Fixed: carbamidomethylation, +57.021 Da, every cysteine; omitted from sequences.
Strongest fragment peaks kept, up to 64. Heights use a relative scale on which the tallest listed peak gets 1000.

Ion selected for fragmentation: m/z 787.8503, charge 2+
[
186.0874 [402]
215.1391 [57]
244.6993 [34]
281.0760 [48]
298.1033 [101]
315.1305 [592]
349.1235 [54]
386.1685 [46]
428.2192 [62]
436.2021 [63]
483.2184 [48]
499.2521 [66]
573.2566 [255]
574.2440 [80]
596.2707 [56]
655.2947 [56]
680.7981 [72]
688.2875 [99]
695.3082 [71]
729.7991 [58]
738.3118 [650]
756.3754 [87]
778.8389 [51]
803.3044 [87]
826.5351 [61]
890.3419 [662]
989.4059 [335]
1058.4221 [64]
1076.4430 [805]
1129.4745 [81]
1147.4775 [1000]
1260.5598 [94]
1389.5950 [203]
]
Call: GQEIASVSDDHTCR [confident]
Modified residues: only the fixed ones
Theoretical neutral mass: 1573.6791 Da
Share of listed intensity explained: 80%
Bond coverage: 10 of 13
Protein match: Nucleoporin Nup37 (NUP37, Q8NFH4)
Order taken from the database: G1-Q2, T12-R14
Assigned peaks: 436.2021 is y3, 573.2566 is y4, 688.2875 is y5, 803.3044 is y6, 890.3419 is y7, 989.4059 is y8, 1076.4430 is y9, 1147.4775 is y10, 574.2440 is y10^2, 1260.5598 is y11, 1389.5950 is y12, 695.3082 is y12^2, 186.0874 is b2, 315.1305 is b3, 428.2192 is b4, 499.2521 is b5, 1058.4221 is y9-H2O, 1129.4745 is y10-H2O, 298.1033 is b3-NH3, 778.8389 is parent-H2O^2

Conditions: Taxon: Homo sapiens. The sample: run type: fraction series; material: cell lysate tryptic digest; method: 2D SCX-RP UHPLC-MS/MS, long gradients; fraction: SCX 50 mM salt step. Fragmentation | HCD.